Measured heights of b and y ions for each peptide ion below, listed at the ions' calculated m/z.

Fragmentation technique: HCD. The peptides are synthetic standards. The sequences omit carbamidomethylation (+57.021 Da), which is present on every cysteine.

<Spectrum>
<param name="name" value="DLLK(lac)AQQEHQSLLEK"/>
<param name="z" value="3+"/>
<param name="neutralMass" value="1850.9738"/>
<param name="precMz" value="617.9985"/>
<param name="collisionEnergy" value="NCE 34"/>
<mz_values>229.118 655.839 755.897 147.113 276.155 854.473 389.239 812.439 342.202 1111.574 983.516 589.356 1310.670</mz_values>
<intensity_values>100.0 95.1 74.8 63.5 34.5 25.9 23.5 21.4 20.8 18.9 16.4 16.2 15.8</intensity_values>
<ion>"b2" "y11 2+" "y12 2+" "y1" "y2" "y7" "y3" "y13 2+" "b3" "y9" "y8" "y5" "y11"</ion>
</Spectrum>

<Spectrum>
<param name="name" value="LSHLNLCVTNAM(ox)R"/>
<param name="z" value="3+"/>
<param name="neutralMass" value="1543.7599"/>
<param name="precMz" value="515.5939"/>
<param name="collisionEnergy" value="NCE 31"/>
<mz_values>608.282 678.393 565.309 175.119 393.191 707.350 338.182 201.123 339.700 451.266 322.154 419.716 304.645 672.829 354.179 519.774</mz_values>
<intensity_values>100.0 72.7 67.7 47.7 46.7 37.2 30.3 23.6 19.0 18.8 16.0 9.4 7.6 5.3 4.3 4.0</intensity_values>
<ion>"y5" "b6" "b5" "y1" "y3" "y6" "b3" "b2" "b6 2+" "b4" "y2" "b7 2+" "y5 2+" "y11 2+" "y6 2+" "b9 2+"</ion>
</Spectrum>

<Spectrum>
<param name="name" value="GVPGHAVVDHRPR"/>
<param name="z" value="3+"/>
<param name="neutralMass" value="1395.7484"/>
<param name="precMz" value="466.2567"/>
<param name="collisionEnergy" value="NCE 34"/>
<mz_values>283.169 565.332 475.270 620.837 572.310 272.172 543.799 439.751 611.826 563.299 157.097 175.119 779.427 949.533 680.359 390.217 878.495 340.683 969.490 519.267 428.273 832.431 485.249</mz_values>
<intensity_values>100.0 15.3 14.2 12.3 12.1 7.8 5.8 5.4 5.2 4.4 2.9 2.6 2.1 1.9 1.4 1.3 1.1 1.0 0.9 0.8 0.6 0.6 0.4</intensity_values>
<ion>"y4 2+" "y4" "y8 2+" "y11 2+" "y10 2+" "y2" "y9 2+" "y7 2+" "b12 2+" "b11 2+" "b2" "y1" "y6" "y8" "y5" "y6 2+" "y7" "y5 2+" "b10" "b6" "y3" "b9" "b10 2+"</ion>
</Spectrum>

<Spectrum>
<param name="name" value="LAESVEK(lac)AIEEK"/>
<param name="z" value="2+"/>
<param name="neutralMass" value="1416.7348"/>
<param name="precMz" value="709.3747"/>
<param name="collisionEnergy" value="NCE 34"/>
<mz_values>918.478 185.128 1104.578 589.319 1233.621 789.435 147.113 518.282 1017.546 1304.658 405.198 276.155 900.467 401.203 314.171 1013.551 500.271 395.221 450.737</mz_values>
<intensity_values>100.0 97.9 80.8 54.3 51.4 49.0 46.5 40.5 38.8 31.1 28.3 27.0 25.1 22.9 17.5 9.2 8.1 5.2 3.7</intensity_values>
<ion>"y7" "b2" "y9" "y5" "y10" "y6" "y1" "y4" "y8" "y11" "y3" "y2" "b8" "b4" "b3" "b9" "b5" "y6 2+" "b8 2+"</ion>
</Spectrum>

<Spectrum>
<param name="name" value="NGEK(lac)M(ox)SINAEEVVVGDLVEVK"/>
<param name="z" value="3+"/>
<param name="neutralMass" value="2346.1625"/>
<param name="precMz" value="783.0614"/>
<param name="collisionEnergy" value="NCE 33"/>
<mz_values>759.425 858.493 957.562 517.235 1291.547 1033.462 848.382 375.224 587.376 246.181 962.425 147.113 474.292 648.266 1056.630 702.403 581.756 481.716 1162.505 646.277 735.298 501.230 1185.672 172.072 424.695 695.811 301.114 429.750</mz_values>
<intensity_values>100.0 93.8 59.3 41.6 30.9 27.9 27.8 24.7 22.0 19.9 19.5 19.2 19.2 18.7 18.2 17.0 16.4 16.1 13.7 13.6 13.2 11.4 9.9 7.3 4.5 4.2 4.0 3.5</intensity_values>
<ion>"y7" "y8" "y9" "b9 2+" "b11" "b9" "b7" "y3" "y5" "y2" "b8" "y1" "y4" "b5" "y10" "y6" "b10 2+" "b8 2+" "b10" "b11 2+" "b6" "b4" "y11" "b2" "b7 2+" "b12 2+" "b3" "y8 2+"</ion>
</Spectrum>

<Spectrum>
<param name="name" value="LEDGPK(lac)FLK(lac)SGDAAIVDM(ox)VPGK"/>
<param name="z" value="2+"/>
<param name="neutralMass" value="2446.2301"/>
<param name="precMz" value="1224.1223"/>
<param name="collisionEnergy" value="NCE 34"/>
<mz_values>301.187 662.318 147.113 761.386 1475.741 400.255 204.134 1275.625 712.351 859.420 547.291 972.504 1588.825 1188.593 874.470 945.507 243.134</mz_values>
<intensity_values>100.0 19.5 14.8 13.7 12.5 12.4 11.0 10.1 9.9 8.8 8.4 6.8 5.9 5.8 5.3 4.8 4.2</intensity_values>
<ion>"y3" "y6" "y1" "y7" "y14" "y4" "y2" "y13" "b6" "b7" "y5" "b8" "y15" "y12" "y8" "y9" "b2"</ion>
</Spectrum>

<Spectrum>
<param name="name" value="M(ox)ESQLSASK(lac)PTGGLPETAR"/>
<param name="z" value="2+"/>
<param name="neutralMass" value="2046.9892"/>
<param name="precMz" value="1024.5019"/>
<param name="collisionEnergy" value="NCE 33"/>
<mz_values>998.527 573.299 1443.744 1285.675 1356.712 1198.643 277.085 175.119 1556.828 364.117 492.176 605.260 347.204 800.426 692.292</mz_values>
<intensity_values>100.0 34.3 31.4 27.9 18.9 16.3 15.2 13.6 12.7 9.0 8.8 6.7 5.3 4.2 4.0</intensity_values>
<ion>"y10" "y5" "y14" "y12" "y13" "y11" "b2" "y1" "y15" "b3" "b4" "b5" "y3" "y8" "b6"</ion>
</Spectrum>

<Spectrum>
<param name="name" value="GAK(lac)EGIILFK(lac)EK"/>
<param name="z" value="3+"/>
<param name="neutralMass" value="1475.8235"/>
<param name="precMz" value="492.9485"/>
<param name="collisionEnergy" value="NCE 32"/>
<mz_values>623.340 736.424 476.271 628.330 515.246 329.182 147.113 741.414 312.174 276.155 849.508 368.716 129.066 601.345 854.498 427.753 314.669 1019.614 710.408 510.310</mz_values>
<intensity_values>100.0 87.5 52.7 45.0 41.0 40.6 32.2 22.7 22.7 18.2 13.1 11.8 10.9 7.6 7.2 4.4 3.3 3.2 0.5 0.5</intensity_values>
<ion>"y4" "y5" "y3" "b6" "b5" "b3" "y1" "b7" "y4 2+" "y2" "y6" "y5 2+" "b2" "b10 2+" "b8" "b8 2+" "b6 2+" "y8" "y11 2+" "y8 2+"</ion>
</Spectrum>

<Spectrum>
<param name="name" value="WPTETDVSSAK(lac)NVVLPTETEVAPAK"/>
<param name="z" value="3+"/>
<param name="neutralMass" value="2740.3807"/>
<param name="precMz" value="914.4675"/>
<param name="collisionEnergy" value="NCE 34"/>
<mz_values>1042.542 1155.626 744.354 1254.694 386.240 315.203 1074.474 521.774 829.373 1388.633 1274.590 945.489 637.799 715.398 844.441 147.113 485.308 916.405 218.150 730.304 1487.701 614.351 694.820 578.316 1003.437 514.230 615.277 385.187 1353.762 1467.805 284.139</mz_values>
<intensity_values>100.0 39.0 34.8 32.4 30.8 29.9 22.4 22.4 19.8 14.2 12.4 9.3 9.1 8.7 7.9 6.9 6.6 6.6 5.7 5.3 5.3 4.3 4.2 3.6 3.4 3.3 2.9 2.7 2.6 2.6 2.1</intensity_values>
<ion>"y10" "y11" "b13 2+" "y12" "y4" "y3" "b10" "y10 2+" "b7" "b12" "b11" "y9" "b11 2+" "y7" "y8" "y1" "y5" "b8" "y2" "b6" "b13" "y6" "b12 2+" "y11 2+" "b9" "b4" "b5" "b3" "y13" "y14" "b2"</ion>
</Spectrum>

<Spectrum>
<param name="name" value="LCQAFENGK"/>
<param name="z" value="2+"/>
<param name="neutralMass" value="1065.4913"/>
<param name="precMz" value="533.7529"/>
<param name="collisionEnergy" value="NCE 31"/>
<mz_values>665.325 274.122 793.384 594.288 318.177 447.220 477.211 953.415 204.134 402.181 147.113 473.218 297.648 397.196 620.286 749.329 920.393</mz_values>
<intensity_values>100.0 79.4 78.4 50.2 45.9 34.7 34.5 28.0 25.0 14.1 12.9 5.0 2.1 1.9 1.7 1.0 0.1</intensity_values>
<ion>"y6" "b2" "y7" "y5" "y3" "y4" "y8 2+" "y8" "y2" "b3" "y1" "b4" "y5 2+" "y7 2+" "b5" "b6" "b8"</ion>
</Spectrum>